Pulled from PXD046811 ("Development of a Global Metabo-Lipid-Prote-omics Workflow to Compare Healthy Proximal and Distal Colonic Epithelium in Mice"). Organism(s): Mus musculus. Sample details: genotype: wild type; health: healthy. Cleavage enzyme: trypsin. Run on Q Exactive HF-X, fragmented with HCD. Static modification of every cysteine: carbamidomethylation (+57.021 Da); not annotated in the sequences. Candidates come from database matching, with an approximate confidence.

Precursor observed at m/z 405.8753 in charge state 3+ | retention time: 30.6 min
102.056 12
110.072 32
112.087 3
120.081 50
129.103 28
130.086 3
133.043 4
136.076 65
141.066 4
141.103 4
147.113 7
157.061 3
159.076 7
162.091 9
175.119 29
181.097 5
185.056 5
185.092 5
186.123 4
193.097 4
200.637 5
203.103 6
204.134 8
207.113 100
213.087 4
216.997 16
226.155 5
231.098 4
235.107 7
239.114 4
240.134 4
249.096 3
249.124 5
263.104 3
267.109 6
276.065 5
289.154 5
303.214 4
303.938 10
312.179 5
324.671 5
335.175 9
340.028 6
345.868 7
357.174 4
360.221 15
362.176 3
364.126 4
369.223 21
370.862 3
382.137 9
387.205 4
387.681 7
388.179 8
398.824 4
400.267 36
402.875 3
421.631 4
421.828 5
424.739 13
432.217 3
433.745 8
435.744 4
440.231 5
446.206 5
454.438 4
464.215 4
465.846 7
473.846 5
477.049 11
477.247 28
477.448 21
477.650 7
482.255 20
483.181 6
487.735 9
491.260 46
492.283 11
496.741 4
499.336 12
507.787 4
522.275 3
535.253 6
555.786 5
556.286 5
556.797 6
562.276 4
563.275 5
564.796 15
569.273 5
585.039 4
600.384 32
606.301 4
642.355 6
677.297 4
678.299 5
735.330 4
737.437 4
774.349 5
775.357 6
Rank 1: SFDEHTVPKR (firm, 99%)
Elemental formula: C53H82N16O17
Calculated monoisotopic mass: 1214.6044 Da
Error: -0.3 ppm
Explained intensity: 51%
Bonds covered: 9 of 9
From protein: Supervillin (Svil, Q8K4L3)
Location: 666-675
Protein's organism: Mus musculus
Fragment matches: immonium E at 102.056, immonium H at 110.072, immonium R-NH3 at 112.087, immonium F at 120.081, y1 at 175.119, y3 2+ at 200.637, a2 at 207.113, int(PK) at 226.155, b2 at 235.107, int(HT) at 239.114, int(EH-H2O) at 249.096, int(FD) at 263.104, int(EH) at 267.109, y2 at 303.214, y6-H2O 2+ at 360.221, int(DEH-H2O) at 364.126, y6 2+ at 369.223, int(DEH) at 382.137, y3 at 400.267, y7-H2O 2+ at 424.739, y7 2+ at 433.745, y8-H2O 2+ at 482.255, int(DEHT) at 483.181, y8 2+ at 491.260, y4 at 499.336, y9-H2O 2+ at 555.786, y9-NH3 2+ at 556.286, y9 2+ at 564.796, y5 at 600.384, y6 at 737.437